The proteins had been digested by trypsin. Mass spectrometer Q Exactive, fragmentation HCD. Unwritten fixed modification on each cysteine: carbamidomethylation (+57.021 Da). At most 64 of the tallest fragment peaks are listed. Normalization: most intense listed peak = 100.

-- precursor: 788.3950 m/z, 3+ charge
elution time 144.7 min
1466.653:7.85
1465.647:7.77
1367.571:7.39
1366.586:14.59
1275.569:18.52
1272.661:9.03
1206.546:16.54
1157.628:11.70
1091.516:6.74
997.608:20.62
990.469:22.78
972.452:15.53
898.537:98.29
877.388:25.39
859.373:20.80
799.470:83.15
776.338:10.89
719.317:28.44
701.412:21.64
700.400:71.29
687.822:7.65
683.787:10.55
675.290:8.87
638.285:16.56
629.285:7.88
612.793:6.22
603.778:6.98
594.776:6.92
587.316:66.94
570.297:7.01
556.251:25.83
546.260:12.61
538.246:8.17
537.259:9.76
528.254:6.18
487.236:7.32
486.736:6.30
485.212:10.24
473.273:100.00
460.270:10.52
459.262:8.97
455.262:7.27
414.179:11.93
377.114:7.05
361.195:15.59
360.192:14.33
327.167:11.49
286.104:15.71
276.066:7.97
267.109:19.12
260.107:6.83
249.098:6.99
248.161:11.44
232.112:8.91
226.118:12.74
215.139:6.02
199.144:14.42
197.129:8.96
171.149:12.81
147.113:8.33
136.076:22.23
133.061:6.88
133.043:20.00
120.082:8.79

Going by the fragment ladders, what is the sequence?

With a charge of 3+, the precursor at m/z 788.3950 amounts to 2362.163 Da as a neutral molecule.

y ladder (C-terminus first), start = water + proton (19.018):
y1 147.113: +128.095 = K
y2 248.161: +101.048 = T
y4 473.273: +225.112 = a gap that may be P + Q (this step gives no order)
y5 587.316: +114.043 = N
y6 700.400: +113.084 = L/I
y7 799.470: +99.070 = V
y8 898.537: +99.067 = V
y9 997.608: +99.071 = V
y10 1157.628: +160.020 = C(+57.02)
y11 1272.661: +115.033 = D
Beyond the last y ion, up to the whole peptide (MH+): 1090.51 = an unassigned stretch

b ions: N-terminus first, starting mass one proton (1.007):
b2 267.109: +266.102 = a gap that may be E + H (this step gives no order)
b3 414.179: +147.070 = F
b4 485.212: +71.033 = A
b5 556.251: +71.039 = A
b6 719.317: +163.066 = Y
b7 776.338: +57.021 = G
b8 877.388: +101.050 = T
b9 990.469: +113.081 = L/I
b10 1091.516: +101.047 = T
b11 1206.546: +115.030 = D
b12 1366.586: +160.040 = C(+57.02)
b13 1465.647: +99.061 = V

Putting the steps together: [gap 266.102]FAAYGTLTDCVVVLN[gap 225.112]TK. This is not a full sequence. L is written for L/I.

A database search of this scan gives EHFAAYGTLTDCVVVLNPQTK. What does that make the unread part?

266.102 = EH (calculated 266.102)
225.112 = PQ (calculated 225.111)
The whole peptide comes to 2362.163 Da, against 2362.163 measured.

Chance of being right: 99%
Matched peaks: 473.273 = y(4); 898.537 = y(8); 799.470 = y(7); 700.400 = y(6); 587.316 = y(5); 719.317 = b(6); 556.251 = b(5); 877.388 = b(8); 990.469 = b(9); 136.076 = imm(Y); 859.373 = b(8)-H2O; 997.608 = y(9); 133.043 = imm(C(cam)); 267.109 = b(2); 1206.546 = b(11); 972.452 = b(9)-H2O; 1366.586 = b(12); 199.144 = int(VV); 171.149 = int(VV-CO); 226.118 = int(PQ); 546.260 = b(10)^2+; 414.179 = b(3); 1157.628 = y(10); 327.167 = int(PQT); 248.161 = y(2); 776.338 = b(7); 683.787 = b(12)^2+; 485.212 = b(4); 537.259 = b(10)-H2O^2+; 1272.661 = y(11); 197.129 = int(TL-H2O); 232.112 = int(CV-CO); 120.082 = imm(F); 147.113 = y(1); 538.246 = b(5)-H2O; 276.066 = int(DC); 1466.653 = b(13) isotope; 1465.647 = b(13); 487.236 = b(9)-H2O^2+ isotope; 455.262 = y(4)-H2O; 377.114 = int(TDC); 249.098 = b(2)-H2O; 603.778 = b(11)^2+; 594.776 = b(11)-H2O^2+; 260.107 = int(CV); 1091.516 = b(10); 486.736 = b(9)-H2O^2+; 528.254 = a(5); 215.139 = int(TL)